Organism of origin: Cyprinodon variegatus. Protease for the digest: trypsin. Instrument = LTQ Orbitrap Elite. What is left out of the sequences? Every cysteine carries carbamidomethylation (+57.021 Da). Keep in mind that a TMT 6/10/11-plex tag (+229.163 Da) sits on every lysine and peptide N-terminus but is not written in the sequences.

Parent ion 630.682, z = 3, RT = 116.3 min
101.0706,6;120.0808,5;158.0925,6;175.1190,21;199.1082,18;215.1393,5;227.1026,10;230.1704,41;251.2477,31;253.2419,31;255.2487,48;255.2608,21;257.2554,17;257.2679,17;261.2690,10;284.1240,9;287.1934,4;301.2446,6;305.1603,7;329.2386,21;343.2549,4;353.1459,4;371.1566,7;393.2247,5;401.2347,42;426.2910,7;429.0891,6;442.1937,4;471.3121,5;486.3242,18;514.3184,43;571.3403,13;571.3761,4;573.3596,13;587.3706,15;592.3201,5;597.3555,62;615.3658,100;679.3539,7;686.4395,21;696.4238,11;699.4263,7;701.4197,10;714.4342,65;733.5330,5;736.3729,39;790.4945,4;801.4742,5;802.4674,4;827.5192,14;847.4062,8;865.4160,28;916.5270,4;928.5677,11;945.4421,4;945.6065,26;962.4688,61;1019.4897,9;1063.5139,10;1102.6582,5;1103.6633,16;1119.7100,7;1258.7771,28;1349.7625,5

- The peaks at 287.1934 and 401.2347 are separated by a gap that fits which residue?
  Peak-to-peak difference 114.0413; matches asparagine (N), residue mass 114.0429.

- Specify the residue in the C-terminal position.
  Residue: arginine (R).

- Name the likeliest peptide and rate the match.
  #1 GNLTVITPEGSAQAFR, 99%

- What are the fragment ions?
  101.07 [immonium Q], 120.08 [immonium F], 158.09 [y1-NH3+], 175.12 [y1+], 199.11 [int(TP)], 215.14 [int(LT)], 227.10 [int(PE)], 230.17 [intact tag], 284.12 [int(PEG)], 287.19 [b1+], 305.16 [y2-NH3+], 371.16 [int(PEGS)], 393.22 [y3+], 401.23 [b2+], 442.19 [int(PEGSA)], 486.32 [a3+], 514.32 [b3+], 587.37 [a4+], 592.32 [y5+], 597.36 [b4-H2O+], 615.37 [b4+], 679.35 [y6+], 686.44 [a5+], 696.42 [b5-H2O+], 714.43 [b5+], 736.37 [y7+], 827.52 [b6+], 847.41 [y8-H2O+], 865.42 [y8+], 928.57 [b7+], 945.44 [y9-NH3+], 962.47 [y9+], 1063.51 [y10+]

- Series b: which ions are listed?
  b1, b2, b3, b4, b5, b6 and b7.

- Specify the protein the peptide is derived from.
  4-hydroxyphenylpyruvate dioxygenase (A0A3Q2E635), residues 380 to 395 (shared; other genes: 2).